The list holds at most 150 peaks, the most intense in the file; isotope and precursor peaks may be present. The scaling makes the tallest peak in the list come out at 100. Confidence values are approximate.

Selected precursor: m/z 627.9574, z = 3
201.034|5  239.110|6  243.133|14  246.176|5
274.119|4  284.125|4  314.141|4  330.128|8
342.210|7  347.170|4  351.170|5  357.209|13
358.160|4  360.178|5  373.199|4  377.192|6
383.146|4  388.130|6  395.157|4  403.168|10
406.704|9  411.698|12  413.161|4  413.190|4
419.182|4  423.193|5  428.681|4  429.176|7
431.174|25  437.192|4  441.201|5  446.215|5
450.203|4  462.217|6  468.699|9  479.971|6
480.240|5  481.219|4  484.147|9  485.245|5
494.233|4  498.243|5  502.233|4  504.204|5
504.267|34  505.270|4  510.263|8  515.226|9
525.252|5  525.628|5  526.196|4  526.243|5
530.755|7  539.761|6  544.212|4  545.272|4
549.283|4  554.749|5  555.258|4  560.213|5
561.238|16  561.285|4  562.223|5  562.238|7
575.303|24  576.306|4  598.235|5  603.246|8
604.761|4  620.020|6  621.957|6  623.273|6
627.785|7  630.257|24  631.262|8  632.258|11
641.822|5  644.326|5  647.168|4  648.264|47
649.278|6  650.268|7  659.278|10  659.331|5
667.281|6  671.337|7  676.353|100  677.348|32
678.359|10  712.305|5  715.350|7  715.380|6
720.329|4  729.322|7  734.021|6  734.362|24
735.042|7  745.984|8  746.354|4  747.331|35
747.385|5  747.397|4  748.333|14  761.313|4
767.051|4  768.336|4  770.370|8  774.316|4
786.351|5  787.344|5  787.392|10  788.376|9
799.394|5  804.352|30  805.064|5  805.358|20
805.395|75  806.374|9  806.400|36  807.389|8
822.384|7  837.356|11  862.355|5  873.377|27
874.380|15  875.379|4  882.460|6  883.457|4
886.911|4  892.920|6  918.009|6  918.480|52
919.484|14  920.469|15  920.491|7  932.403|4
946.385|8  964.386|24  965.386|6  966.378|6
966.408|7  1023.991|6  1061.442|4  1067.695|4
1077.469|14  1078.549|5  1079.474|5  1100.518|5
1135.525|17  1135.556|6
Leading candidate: [Carbamidomethyl]-KMEDSVGC[Carbamidomethyl]LETAEEVK
Reliability: 60%
Alternative assignments: KME[Carbamidomethyl]DSVGC[Carbamidomethyl]LETAEEVK, 5%; KM[Carbamidomethyl]EDSVGC[Carbamidomethyl]LETAEEVK, 5%; anything else, 30%
These differ only in where the modification sits.
Ion assignments for the first candidate:
243.13 → internal LE
330.13 → internal AEE
357.21 → y(3)-H2O
358.16 → internal EEV
403.17 → internal C[Carbamidomethyl]LE
429.18 → b(3)-NH3
431.17 → internal EDSV
446.22 → b(3)
504.27 → y(4)
505.27 → y(4) isotope
530.76 → y(9)-H2O++
539.76 → y(9)++
544.21 → b(4)-NH3
561.24 → b(4)
562.24 → b(4) isotope
575.30 → y(5)
576.31 → y(5) isotope
621.96 → parent-H2O+++
630.26 → b(5)-H2O
631.26 → b(5)-H2O isotope
648.26 → b(5)
659.33 → y(6)-NH3
676.35 → y(6)
729.32 → b(6)-H2O
747.33 → b(6)
748.33 → b(6) isotope
786.35 → b(7)-H2O
787.39 → y(7)-H2O
788.38 → y(7)-NH3
804.35 → b(7)
805.36 → b(7) isotope
805.40 → y(7)
806.40 → y(7) isotope
918.48 → y(8)
919.48 → y(8) isotope
920.49 → y(8) 2nd isotope
946.39 → b(8)-H2O
964.39 → b(8)
965.39 → b(8) isotope
1077.47 → b(9)
1135.53 → y(10)

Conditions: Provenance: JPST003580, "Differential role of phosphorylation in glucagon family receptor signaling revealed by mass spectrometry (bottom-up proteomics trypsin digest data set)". The analysed material came from Homo sapiens. Recorded for this sample: strain: FreeStyle 293-F; material: cells; treatment: vehicle (DMSO); time: 10 min. Cleavage enzyme: trypsin.